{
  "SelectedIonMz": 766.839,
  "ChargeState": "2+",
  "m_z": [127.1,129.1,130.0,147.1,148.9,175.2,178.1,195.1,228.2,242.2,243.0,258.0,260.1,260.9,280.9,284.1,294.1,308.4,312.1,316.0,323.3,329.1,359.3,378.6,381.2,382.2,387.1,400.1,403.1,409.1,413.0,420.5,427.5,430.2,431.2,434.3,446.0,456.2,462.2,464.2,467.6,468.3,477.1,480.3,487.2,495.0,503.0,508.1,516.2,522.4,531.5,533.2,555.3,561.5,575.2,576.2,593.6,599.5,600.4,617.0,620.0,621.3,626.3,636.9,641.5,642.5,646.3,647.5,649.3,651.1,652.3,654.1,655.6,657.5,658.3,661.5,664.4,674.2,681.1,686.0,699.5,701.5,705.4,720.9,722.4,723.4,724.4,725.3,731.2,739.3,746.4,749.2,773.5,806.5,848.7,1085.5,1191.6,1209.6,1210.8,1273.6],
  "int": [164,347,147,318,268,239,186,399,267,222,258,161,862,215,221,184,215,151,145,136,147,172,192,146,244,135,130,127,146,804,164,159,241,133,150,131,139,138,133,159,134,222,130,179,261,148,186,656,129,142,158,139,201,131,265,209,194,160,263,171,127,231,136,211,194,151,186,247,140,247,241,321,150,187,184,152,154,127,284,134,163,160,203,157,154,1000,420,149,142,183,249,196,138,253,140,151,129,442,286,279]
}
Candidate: MQSTGSAM(+15.99)PASSSFK
Estimated probability: 0.99
Backbone bonds with an ion: 10 of 14 | Protein match: Centrosomal protein of 170 kDa (Cep170, Q6A065) | Location: 1258-1272 | Protein's organism: Mus musculus | Precursor neutral mass: 1531.663 Da
Ion assignments:
129.1 y1-H2O
147.1 y1
242.2 b2-H2O
243.0 b2-NH3
260.1 b2
294.1 y2
329.1 b3-H2O
381.2 y3
430.2 b4-H2O
431.2 b4-NH3
468.3 y4
487.2 b5-H2O
555.3 y5
575.2 b6-NH3
626.3 y6
646.3 b7-NH3
701.5 y14++
705.4 y7-H2O
723.4 y7
724.4 y7 iso1
1085.5 y11
1273.6 y13

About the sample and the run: Origin (species): Mus musculus. Sample details: material: endothelial cells. Spectrometer: Orbitrap Fusion Lumos. Fragment masses are of low resolution, good to about 0.5 m/z.